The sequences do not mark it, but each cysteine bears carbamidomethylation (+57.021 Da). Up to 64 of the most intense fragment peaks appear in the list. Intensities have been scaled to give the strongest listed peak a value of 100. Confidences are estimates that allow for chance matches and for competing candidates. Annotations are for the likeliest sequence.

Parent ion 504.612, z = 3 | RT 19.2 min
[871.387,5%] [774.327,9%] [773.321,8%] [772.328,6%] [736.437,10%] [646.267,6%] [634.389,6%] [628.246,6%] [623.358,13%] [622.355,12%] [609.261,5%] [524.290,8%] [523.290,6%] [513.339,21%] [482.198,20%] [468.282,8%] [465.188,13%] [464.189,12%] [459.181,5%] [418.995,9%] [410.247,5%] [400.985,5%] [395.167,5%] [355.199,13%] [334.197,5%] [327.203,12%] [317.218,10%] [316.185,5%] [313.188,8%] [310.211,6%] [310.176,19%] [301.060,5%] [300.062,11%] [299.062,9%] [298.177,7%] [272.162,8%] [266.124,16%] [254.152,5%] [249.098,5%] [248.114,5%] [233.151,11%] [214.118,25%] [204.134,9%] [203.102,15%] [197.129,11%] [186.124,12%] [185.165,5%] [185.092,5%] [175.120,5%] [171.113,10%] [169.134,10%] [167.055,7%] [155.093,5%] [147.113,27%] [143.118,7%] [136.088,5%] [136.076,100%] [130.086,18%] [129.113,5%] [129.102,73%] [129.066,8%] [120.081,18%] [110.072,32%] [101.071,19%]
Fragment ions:
110.07,immonium H
129.10,y1-H2O
130.09,y1-NH3
136.08,immonium Y
147.11,y1
186.12,y2-H2O
204.13,y2
310.21,PVL internal
317.22,y3
513.34,y5
609.26,b6
772.33,b7
871.39,b8
Proposed peptide: DEHGIGYVKPVLGK (0.99)
Modifications: none
Molecular formula: C69H110N18O20
Monoisotopic mass: 1510.8144 Da
Intensity explained: 41%
Backbone bonds with an ion: 7 of 13
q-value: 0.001

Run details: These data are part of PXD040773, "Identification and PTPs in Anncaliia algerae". The sample originates from Anncaliia algerae. Conditions of this sample: material: purified polar tubes from germinated spores; extract: 2.5% SDS extract. The peptides come from proteins digested with trypsin. Fragment spectra were generated by HCD and measured on Q Exactive HF.